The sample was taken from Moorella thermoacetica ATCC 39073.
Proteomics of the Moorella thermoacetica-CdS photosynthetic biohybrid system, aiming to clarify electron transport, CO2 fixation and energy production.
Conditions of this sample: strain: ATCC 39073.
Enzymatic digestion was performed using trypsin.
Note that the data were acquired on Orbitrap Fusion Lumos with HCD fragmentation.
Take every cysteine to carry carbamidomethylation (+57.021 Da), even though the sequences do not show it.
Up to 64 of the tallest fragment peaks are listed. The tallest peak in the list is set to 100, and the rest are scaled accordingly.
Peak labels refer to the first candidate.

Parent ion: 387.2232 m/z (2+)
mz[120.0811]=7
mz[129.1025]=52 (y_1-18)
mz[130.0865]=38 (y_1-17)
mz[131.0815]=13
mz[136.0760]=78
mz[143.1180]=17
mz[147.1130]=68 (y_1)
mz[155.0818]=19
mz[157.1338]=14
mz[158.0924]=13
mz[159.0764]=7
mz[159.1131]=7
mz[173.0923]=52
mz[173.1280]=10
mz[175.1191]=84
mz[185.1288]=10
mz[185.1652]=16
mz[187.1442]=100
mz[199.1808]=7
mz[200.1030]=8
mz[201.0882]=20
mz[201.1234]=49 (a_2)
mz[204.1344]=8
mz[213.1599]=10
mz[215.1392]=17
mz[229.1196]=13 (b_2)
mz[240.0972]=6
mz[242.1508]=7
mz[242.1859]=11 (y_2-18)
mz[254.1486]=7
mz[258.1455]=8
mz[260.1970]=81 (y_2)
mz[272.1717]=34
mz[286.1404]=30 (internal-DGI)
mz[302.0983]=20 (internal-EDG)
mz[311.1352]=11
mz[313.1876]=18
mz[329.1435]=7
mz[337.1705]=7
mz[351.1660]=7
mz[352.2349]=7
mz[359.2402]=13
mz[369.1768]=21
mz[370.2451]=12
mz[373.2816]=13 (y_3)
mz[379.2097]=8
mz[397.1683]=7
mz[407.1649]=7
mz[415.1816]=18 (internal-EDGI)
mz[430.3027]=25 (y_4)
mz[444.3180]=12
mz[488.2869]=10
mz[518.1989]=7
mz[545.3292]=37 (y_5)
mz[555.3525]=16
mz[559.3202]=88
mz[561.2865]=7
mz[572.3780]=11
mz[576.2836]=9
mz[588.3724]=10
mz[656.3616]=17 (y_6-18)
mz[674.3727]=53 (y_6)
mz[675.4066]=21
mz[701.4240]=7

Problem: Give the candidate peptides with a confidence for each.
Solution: VEDGIIK
Assignment confidence: 0.99

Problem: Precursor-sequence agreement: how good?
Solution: That is an error of -1.6 ppm, since the calculated m/z is 387.2238.

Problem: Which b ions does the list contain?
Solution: b2.